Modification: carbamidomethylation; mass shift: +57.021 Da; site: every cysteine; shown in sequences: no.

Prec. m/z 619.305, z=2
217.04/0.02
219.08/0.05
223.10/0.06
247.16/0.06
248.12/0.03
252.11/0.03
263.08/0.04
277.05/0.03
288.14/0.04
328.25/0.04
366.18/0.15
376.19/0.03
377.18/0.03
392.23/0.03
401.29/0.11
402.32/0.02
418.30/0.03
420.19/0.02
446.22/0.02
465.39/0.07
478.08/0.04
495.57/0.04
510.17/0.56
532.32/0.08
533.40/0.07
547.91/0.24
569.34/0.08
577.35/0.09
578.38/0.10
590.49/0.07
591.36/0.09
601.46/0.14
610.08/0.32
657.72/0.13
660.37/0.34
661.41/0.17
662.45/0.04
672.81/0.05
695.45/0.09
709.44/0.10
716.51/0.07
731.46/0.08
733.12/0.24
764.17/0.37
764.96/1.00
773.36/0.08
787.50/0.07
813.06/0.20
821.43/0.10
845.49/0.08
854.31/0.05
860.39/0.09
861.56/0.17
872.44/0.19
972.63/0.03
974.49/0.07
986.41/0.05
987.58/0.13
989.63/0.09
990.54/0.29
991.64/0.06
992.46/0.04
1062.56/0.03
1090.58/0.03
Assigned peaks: 252.11: y2 +PK(+8.01) | 465.39: y4 +VN | 578.38: y5 +L | 709.44: y6 +M | 987.58: y8 +DY | 660.37: b5 | 773.36: b6 +L | 986.41: b8 +VN | 854.31: b7-H2O | 223.10: a2 | 366.18: b3 or y3 | 872.44: b7 or y7 | 610.08: p-H2O++ | 661.41: b5 isotope
Peptide: SYDYMLVNPK(+8.01) (confidence 0.99)
PTMs: a heavy SILAC label on K10
Intensity explained: 25%
Bond coverage: 5 of 9
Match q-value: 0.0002
Order not fixed by the main ion series: S1-Y2, D3-Y4, V7-N8, P9-K10

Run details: Derived from Staphylococcus aureus subsp. aureus str. Newman. The sample: strain: Newman; material: cells; medium: chemically defined medium without methionine; treatment: methionine addition after methionine deprivation; dose: 10 mM methionine. The proteins were cleaved with trypsin. The fragment scans are low resolution (about ±0.5 m/z).